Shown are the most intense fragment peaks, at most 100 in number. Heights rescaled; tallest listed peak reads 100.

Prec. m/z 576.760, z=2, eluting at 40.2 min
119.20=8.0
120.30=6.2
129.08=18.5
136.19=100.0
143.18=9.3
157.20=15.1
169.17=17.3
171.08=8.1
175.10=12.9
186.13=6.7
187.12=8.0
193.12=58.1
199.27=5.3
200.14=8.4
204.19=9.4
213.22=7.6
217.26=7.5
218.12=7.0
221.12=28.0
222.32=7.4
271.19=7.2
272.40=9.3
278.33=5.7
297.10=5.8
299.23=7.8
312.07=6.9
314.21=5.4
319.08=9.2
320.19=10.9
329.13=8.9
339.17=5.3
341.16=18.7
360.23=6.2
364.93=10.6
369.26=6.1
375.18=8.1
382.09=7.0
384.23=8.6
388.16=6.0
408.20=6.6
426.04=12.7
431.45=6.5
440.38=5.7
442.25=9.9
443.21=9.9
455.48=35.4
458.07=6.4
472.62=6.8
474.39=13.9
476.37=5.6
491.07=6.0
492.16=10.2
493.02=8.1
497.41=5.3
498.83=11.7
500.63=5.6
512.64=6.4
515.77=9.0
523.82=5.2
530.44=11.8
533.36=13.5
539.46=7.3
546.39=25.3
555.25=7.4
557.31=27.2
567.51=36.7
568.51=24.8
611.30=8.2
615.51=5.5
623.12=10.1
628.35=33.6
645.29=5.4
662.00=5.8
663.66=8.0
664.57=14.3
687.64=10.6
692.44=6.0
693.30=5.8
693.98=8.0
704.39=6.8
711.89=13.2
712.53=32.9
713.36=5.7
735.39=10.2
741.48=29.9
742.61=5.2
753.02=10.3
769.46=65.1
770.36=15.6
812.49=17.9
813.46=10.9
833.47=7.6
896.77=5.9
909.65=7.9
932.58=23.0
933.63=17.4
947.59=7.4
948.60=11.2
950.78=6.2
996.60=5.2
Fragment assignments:
175.10 y1 +R
272.40 y2 +P
329.13 y3 +G
492.16 y4 +Y
712.53 y6 +GY
769.46 y7 +G
932.58 y8 +Y
221.12 b2 +GY
384.23 b3 +Y
157.20 y1-H2O
474.39 y4-H2O
193.12 a2
567.51 precursor-H2O++
136.19 immonium Y
713.36 y6 M+1
770.36 y7 M+1
933.63 y8 M+1
Proposed sequence: GYYGGYYGPR
Conf.: firm, 99%
Formula: C55H69N13O15 | Cleavages seen: 7 of 9 | Precursor neutral mass: 1151.505 Da | Order not shown by the fragments: G1-Y2, G5-Y6

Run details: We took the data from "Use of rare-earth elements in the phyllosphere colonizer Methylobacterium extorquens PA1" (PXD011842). Sample organism: Methylorubrum extorquens PA1. The sample: strain: PA1; material: bacterial cells. Proteolysis was carried out with trypsin. Instrument: Orbitrap Fusion, HCD. Fragment tolerance: 0.5 m/z.